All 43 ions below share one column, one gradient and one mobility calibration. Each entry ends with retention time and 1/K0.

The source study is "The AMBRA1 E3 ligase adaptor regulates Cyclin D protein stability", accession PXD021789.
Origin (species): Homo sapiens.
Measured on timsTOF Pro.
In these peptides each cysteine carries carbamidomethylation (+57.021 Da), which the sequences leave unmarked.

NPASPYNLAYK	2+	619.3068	14.6	0.954
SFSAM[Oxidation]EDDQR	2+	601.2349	4.2	0.893
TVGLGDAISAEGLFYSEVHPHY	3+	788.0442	30.4	1.068
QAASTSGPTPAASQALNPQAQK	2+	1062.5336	12.4	1.201
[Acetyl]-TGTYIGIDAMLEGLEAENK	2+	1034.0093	29.8	1.206
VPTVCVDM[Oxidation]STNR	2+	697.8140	11.1	0.966
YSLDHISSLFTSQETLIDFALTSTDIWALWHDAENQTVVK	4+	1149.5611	46.9	1.217
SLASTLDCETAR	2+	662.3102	13.9	0.959
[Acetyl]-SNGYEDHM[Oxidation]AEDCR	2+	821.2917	5.7	1.024
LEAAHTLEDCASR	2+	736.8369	9.5	1.003
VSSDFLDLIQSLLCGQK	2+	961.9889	44.1	1.174
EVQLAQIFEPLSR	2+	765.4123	29.6	1.035
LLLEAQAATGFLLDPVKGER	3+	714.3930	29.8	1.011
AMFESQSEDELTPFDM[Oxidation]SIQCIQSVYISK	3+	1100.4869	33.1	1.096
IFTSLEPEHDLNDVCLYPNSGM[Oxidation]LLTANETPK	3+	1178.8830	28.1	1.115
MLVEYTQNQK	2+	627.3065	11.3	0.947
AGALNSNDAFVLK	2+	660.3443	18.8	0.976
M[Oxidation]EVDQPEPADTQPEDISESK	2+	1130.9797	12.7	1.202
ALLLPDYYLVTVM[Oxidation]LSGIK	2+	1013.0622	38.2	1.213
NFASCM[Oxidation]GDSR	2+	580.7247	1.9	0.862
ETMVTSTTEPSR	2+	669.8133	12.6	0.972
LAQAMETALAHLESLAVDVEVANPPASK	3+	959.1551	38.2	1.203
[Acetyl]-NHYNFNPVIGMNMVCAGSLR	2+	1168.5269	25.9	1.258
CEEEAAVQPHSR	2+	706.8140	3.1	0.985
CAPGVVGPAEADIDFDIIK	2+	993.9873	28.3	1.193
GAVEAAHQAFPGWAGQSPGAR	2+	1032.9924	17.9	1.216
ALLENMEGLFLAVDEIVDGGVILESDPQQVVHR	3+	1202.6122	47.0	1.187
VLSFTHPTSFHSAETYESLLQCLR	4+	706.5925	28.3	0.972
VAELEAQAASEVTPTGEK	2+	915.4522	16.0	1.100
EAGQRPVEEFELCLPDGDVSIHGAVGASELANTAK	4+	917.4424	26.9	1.138
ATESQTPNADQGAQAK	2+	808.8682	1.2	1.025
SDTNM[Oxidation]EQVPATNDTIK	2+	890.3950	10.2	1.078
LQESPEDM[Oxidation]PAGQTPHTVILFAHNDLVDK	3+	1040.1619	22.3	1.075
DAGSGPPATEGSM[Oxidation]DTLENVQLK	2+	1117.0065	18.0	1.235
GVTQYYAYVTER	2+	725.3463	19.4	1.011
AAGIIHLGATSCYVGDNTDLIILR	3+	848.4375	28.7	0.989
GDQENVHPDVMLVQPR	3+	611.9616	17.1	0.853
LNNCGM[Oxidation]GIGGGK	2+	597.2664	3.3	0.897
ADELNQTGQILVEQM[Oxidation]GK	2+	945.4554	18.0	1.128
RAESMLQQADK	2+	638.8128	5.8	0.946
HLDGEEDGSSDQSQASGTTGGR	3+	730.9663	3.9	0.866
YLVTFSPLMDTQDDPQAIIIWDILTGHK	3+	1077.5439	44.2	1.196
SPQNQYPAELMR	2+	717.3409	15.9	0.999